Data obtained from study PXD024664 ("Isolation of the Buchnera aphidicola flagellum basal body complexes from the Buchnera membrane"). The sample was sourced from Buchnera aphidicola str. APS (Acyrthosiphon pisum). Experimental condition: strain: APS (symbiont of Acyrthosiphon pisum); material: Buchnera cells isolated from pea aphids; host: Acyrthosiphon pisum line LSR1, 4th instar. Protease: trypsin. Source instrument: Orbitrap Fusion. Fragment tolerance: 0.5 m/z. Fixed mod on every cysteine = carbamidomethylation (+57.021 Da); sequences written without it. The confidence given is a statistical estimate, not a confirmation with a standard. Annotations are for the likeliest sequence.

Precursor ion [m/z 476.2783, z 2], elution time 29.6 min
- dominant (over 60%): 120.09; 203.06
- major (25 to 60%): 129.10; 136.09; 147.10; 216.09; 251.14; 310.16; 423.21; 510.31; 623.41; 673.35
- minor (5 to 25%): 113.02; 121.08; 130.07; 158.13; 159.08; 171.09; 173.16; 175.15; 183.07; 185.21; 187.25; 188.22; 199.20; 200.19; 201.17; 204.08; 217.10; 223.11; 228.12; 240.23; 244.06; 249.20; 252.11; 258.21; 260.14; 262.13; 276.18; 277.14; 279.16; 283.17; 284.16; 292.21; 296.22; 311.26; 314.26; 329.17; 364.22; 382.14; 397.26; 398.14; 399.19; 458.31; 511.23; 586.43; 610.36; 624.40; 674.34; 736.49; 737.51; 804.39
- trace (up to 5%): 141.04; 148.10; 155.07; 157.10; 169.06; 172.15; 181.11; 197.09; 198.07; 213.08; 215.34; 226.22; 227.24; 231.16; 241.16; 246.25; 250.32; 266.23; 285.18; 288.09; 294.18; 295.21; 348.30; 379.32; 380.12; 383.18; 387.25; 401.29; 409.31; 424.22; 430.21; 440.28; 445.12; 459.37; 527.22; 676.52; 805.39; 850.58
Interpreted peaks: 147.10 [y1 +K], 310.16 [y2 +Y], 423.21 [y3 +L], 510.31 [y4 +S], 623.41 [y5 +I], 736.49 [y6 +I], 850.58 [y7 +N], 216.09 [b2 +TN], 329.17 [b3 +I], 129.10 [y1-H2O], 292.21 [y2-H2O], 199.20 [b2-NH3], 136.09 [immonium Y], 511.23 [y4 isotope], 737.51 [y6 isotope]
Call: TNIISLYK
Estimated confidence: very high
Mods: none
Calculated mass: 950.5437 Da
Error: -1.7 ppm
Intensity explained: 29%
Cleavages seen: 7 of 7
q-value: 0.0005
Measured neutral mass: 950.542 Da
Order not shown by the fragments: none